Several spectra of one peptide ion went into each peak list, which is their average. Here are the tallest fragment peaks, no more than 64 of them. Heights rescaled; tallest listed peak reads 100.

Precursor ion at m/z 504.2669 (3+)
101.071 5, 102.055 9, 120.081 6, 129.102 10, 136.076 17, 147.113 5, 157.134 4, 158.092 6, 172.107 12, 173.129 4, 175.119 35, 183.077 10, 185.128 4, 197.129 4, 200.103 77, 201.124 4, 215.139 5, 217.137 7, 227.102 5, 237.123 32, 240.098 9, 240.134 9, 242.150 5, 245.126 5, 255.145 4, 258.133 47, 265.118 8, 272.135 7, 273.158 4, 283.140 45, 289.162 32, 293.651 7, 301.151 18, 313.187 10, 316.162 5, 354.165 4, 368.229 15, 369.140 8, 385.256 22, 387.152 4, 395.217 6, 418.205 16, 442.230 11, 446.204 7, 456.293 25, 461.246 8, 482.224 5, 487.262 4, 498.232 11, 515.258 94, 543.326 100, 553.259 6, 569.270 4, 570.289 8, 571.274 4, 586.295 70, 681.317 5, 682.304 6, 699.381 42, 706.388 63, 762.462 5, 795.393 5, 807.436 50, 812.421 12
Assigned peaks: y1 +R = 175.119, y2 +N = 289.162, y3 +E = 418.205, y4 +P = 515.258, y4²⁺ = 258.133, y5 +A = 586.295, y5²⁺ = 293.651, y6 +I = 699.381, b2 +AQ = 200.103, b3 +I = 313.187, b4 +E = 442.230, b5 +Q = 570.289, b7 +EL = 812.421, y1-NH3 = 158.092, y2-NH3 = 272.135, y4-NH3 = 498.232, y5-NH3 = 569.270, b2-NH3 = 183.077, b5-NH3 = 553.259, b6-H2O = 681.317, b6-NH3 = 682.304, b7-NH3 = 795.393, a2 = 172.107, internal IA-CO = 157.134, internal IA = 185.128, internal PE = 227.102, internal QI = 242.150, internal EQE-H2O = 369.140, internal EQE = 387.152, immonium Q = 101.071, immonium E = 102.055
Rank 1: AQIEQELIAPENR (confident)
Cleavages seen: 10 of 12; Order taken from the database: A1-Q2, E6-L7

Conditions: The sample material stems from Escherichia coli. Frag. method: HCD.